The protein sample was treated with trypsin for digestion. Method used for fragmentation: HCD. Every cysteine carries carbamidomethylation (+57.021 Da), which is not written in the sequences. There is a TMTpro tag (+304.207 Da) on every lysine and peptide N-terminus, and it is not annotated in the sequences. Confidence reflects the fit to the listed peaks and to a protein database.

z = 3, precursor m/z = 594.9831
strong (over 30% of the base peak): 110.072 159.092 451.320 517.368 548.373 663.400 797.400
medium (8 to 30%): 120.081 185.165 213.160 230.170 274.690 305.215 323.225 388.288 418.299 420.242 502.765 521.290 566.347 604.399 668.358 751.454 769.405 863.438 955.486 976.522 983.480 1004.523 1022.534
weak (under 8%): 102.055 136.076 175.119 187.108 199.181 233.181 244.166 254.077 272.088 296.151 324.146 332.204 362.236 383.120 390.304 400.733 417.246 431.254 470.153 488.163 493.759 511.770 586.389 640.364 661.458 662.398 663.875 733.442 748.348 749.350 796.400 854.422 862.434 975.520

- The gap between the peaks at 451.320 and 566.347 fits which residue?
  The spacing comes out at 115.027. That corresponds to aspartate (D), residue mass 115.027.

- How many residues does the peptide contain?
  It contains 9 residues.

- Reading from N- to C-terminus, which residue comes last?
  K, lysine.

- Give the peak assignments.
  110.072 → imm. H
797.400 → b4
663.400 → y3
451.320 → y1
159.092 → imm. W
305.215 → whole tag
983.480 → b5
566.347 → y2
668.358 → b3
955.486 → a5
521.290 → b2
420.242 → b1
769.405 → a4
120.081 → imm. F
102.055 → imm. E
332.204 → y3++
324.146 → internal WH
640.364 → a3
400.733 → y4++
296.151 → internal WH-CO

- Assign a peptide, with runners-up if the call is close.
  DTFEWHPDK, probability 0.99

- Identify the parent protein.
  G patch domain-containing protein 1 (GPATCH1, Q9BRR8, Homo sapiens), residues 609 to 617.

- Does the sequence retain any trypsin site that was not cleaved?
  No.